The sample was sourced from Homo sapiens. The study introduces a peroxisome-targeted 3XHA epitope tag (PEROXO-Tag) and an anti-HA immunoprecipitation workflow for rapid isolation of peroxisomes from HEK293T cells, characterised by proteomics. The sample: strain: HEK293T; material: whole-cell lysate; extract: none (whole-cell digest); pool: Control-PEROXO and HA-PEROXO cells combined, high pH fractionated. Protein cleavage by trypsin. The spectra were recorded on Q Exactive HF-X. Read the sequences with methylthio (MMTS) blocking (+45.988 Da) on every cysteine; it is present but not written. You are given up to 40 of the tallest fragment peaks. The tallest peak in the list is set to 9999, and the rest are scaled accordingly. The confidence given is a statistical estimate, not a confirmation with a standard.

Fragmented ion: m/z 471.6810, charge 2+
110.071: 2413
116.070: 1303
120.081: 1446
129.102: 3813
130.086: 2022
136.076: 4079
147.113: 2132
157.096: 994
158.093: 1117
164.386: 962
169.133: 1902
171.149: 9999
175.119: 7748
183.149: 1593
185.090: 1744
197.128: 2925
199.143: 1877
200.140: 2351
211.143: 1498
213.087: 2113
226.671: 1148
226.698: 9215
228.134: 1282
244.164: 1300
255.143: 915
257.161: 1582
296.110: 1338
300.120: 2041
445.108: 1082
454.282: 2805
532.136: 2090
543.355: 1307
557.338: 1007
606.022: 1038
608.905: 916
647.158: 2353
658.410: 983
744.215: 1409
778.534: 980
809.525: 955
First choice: VVPDSCCK
Match confidence: almost certain
Modifications: only the fixed ones | Molecular formula: C36H63N9O12S4 | Mass error: -0.5 ppm | Backbone bonds with an ion: 6 of 7 | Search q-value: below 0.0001 | Measured neutral mass: 941.347 Da
Fragment annotation: y1-H2O 129.102; y1-NH3 130.086; y1 147.113; a2 171.149; b2 199.143; y2 296.110; PDS internal 300.120; y3 445.108; y4 532.136; y5 647.158; y6 744.215